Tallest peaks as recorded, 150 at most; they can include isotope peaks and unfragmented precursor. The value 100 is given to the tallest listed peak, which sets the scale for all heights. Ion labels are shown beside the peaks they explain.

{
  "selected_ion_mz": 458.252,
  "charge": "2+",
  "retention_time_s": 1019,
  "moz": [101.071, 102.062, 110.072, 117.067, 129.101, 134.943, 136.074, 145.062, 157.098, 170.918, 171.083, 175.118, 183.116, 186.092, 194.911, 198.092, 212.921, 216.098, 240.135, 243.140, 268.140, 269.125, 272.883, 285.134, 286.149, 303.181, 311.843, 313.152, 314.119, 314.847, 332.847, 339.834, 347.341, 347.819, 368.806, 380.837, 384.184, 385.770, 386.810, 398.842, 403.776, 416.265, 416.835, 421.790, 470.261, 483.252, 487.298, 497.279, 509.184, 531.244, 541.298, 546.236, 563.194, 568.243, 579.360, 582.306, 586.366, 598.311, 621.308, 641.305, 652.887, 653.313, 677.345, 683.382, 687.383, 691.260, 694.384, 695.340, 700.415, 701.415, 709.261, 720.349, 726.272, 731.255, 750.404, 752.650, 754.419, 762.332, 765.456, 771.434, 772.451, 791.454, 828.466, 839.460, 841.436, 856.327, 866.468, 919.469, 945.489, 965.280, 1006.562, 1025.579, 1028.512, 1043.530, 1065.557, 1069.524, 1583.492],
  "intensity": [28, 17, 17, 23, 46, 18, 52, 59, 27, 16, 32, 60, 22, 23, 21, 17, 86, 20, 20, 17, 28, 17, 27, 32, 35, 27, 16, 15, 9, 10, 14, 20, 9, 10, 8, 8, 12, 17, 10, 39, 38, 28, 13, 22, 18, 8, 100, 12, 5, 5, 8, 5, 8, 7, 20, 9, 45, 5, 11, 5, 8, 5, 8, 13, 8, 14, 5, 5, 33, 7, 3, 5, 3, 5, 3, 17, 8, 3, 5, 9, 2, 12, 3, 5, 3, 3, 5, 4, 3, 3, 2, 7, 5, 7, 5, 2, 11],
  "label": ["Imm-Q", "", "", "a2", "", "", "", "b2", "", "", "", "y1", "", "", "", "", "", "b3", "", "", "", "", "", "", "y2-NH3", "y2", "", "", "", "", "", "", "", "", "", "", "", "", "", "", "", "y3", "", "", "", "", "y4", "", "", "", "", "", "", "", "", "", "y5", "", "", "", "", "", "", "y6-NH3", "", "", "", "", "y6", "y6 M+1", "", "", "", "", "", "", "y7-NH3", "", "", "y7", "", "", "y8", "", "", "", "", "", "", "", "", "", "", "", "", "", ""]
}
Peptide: SGANVALQR
ID confidence: near certain, 99%
Modified residues: none; Matched intensity: 31%; Bond coverage: 8 of 8; Organism: Corynebacterium glutamicum; Precursor neutral mass: 914.489 Da; Residues whose order the peaks leave open: none

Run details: In terms of species, the sample is from Corynebacterium glutamicum ATCC 13032. The study examines how the soil bacterium Corynebacterium glutamicum adjusts its proteome to iron limitation during growth in glucose minimal medium. Wild-type cells were grown with regular (36 µM) or low (1 µM) iron in biological triplicates, with technical replicates, and harvested in late exponential phase. They were analysed by shotgun nanoLC-MS/MS and SWATH-MS quantification. Sample conditions: strain: ATCC 13032; genotype: wild type; material: cells; medium: glucose minimal medium; time: late exponential phase; treatment: regular iron; dose: 36 µM iron. Proteins were subjected to digestion with trypsin. MS instrument: TripleTOF 6600.